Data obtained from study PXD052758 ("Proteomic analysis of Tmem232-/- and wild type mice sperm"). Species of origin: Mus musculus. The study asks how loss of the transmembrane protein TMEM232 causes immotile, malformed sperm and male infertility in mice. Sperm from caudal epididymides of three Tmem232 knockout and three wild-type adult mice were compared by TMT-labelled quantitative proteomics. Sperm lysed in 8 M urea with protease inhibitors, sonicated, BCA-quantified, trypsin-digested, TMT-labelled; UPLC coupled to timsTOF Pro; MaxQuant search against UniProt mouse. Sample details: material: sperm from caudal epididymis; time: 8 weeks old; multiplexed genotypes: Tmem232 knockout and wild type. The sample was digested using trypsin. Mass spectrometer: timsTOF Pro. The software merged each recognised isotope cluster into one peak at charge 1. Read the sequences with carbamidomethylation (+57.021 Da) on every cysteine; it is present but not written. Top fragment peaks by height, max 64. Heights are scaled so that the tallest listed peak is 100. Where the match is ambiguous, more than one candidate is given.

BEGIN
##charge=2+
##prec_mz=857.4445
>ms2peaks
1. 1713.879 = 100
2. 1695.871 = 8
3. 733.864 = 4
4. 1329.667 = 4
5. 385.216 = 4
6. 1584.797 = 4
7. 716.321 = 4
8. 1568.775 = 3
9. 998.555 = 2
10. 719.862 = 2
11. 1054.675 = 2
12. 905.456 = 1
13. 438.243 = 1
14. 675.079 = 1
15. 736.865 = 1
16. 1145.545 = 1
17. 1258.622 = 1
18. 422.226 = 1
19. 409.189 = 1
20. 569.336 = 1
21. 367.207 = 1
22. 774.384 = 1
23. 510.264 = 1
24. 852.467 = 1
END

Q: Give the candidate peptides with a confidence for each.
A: LRDSEDTLQSLAHTK
Confidence in the match: 99%
Runners-up: none

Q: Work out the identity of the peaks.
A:
y5: 569.336
y9: 998.555
b3: 385.216
b6: 716.321
b7^2: 409.189
b10: 1145.545
b11: 1258.622
b12: 1329.667
b13^2: 733.864
y4-18: 438.243
b3-18: 367.207
prec: 1713.879